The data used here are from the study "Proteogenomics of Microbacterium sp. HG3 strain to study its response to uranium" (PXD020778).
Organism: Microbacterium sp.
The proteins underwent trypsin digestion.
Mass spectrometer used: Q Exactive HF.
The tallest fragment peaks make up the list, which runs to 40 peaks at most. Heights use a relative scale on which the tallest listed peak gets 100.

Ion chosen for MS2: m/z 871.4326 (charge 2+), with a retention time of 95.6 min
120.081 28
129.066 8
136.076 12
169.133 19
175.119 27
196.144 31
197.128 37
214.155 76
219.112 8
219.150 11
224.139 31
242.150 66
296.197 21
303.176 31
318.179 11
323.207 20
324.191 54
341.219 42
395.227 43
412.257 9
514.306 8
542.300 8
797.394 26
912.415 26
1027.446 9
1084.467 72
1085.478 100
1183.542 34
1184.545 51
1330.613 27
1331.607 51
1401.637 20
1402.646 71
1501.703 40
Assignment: QLVAFVGDDAFFEGAR
Reliability: 99%
Mods: none
Calculated mass: 1740.8471 Da
Error: +2.0 ppm
Explained intensity: 60%
Cleavages seen: 10 of 15
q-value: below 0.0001
Neutral mass: 1740.851 Da
Peak annotations:
ion	m/z
y1	175.12
y3	303.18
y7	797.39
y8	912.42
y9	1027.45
y10	1084.47
y11	1183.54
y12	1330.61
y13	1401.64
b2	242.15
b3	341.22
b4	412.26
b2-H2O	224.14
b3-H2O	323.21
b3-NH3	324.19
b4-NH3	395.23
b5-NH3	542.30
a2	214.16
int(GA)	129.07
int(AF)	219.11
int(VAF)	318.18
immonium F	120.08